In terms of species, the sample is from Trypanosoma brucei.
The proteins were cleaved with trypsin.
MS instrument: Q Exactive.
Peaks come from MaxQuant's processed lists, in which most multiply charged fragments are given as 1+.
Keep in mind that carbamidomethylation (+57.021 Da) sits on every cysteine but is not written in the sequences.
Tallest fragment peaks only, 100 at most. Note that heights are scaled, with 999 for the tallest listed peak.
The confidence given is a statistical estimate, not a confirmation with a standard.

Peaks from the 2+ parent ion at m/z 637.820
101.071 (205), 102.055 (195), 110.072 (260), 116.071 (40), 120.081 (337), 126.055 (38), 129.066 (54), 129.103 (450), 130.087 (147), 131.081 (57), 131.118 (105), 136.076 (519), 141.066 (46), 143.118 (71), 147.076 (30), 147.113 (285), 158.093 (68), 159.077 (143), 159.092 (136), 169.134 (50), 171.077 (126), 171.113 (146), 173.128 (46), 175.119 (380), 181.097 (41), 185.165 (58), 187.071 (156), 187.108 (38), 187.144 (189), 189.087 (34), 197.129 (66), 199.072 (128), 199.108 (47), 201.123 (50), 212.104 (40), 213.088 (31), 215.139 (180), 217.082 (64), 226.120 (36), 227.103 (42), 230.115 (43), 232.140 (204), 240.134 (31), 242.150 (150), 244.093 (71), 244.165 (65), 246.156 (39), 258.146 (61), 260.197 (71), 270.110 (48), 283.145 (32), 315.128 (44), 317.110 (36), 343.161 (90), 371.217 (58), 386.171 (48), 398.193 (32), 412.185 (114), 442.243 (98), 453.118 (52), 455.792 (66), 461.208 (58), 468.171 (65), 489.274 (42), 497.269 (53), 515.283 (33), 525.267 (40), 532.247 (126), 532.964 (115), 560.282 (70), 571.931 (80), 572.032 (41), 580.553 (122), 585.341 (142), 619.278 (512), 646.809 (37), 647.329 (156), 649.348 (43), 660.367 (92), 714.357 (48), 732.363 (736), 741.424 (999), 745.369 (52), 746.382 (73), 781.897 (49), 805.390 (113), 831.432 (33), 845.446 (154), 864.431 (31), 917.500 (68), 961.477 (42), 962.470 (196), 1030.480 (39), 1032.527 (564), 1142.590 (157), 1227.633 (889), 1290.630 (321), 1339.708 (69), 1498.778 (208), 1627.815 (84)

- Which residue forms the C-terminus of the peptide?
  That is arginine (R).

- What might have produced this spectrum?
  1. LGGDSIISAGGDGR 99%

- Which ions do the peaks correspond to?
  a2: 143.118
y1-NH3: 158.093
b2: 171.113
y1: 175.119
y2: 232.140
internal GGDS: 317.110
b4: 343.161
b5-H2O: 412.185
y5: 461.208
b6-H2O: 525.267
y6: 532.247
y7: 619.278
y8-H2O: 714.357
y8: 732.363
y9: 845.446
y11-NH3: 1030.480

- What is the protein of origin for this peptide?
  Cilia- and flagella-associated protein 43 (CFAP43, Q580P9), residues 542 to 555; it is shared, with other genes numbering 1.

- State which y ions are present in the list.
  y1, y2, y5, y6, y7, y8 and y9.

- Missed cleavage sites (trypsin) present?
  No site was missed.